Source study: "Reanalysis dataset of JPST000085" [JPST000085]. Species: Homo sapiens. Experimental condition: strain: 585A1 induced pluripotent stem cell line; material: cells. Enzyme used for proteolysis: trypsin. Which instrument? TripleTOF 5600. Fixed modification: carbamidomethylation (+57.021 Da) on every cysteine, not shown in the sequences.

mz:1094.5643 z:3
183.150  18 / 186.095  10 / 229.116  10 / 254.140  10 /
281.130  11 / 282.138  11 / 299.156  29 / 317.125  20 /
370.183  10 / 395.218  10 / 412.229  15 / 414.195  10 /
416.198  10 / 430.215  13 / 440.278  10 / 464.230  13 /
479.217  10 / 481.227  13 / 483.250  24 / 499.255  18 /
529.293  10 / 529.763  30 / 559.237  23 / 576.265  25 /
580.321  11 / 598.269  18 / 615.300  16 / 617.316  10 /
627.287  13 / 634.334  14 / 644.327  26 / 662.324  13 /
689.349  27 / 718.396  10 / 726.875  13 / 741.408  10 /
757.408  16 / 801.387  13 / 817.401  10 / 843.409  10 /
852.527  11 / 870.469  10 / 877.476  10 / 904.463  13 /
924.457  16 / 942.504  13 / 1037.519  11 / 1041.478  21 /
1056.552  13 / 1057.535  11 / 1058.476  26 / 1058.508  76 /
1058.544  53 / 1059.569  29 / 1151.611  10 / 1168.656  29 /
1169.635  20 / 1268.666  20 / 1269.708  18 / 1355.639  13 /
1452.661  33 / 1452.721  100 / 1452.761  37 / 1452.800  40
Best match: GQLCGVVLDLIPSNLSYPSPIPGSQLPSGCR
Chance of being right: 90%
Mods: only the fixed ones
Explained intensity: 35%
Bond coverage: 9 of 30
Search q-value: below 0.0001
From protein: Midasin (MDN1, Q9NU22)
Residues: 4342-4372
Neutral mass: 3280.671 Da
Stretches of unproven order: G1-V6, V7-I11, P12-Y17, P18-S19, P20-I21, P22-S24, S28-R31
Peak identities:
430.215 int(LCGV)
479.217 y4
499.255 int(PSNLS)
529.763 y10^2
559.237 y5-NH3
576.265 y5
598.269 b6-NH3
615.300 b6
662.324 int(PSNLSY)
689.349 y6
726.875 y14^2
817.401 y7
843.409 y16-NH3^2
1041.478 y10-NH3
1057.535 y20^2
1058.508 y10
1151.611 b11-NH3
1168.656 b11
1268.666 y12
1452.761 y14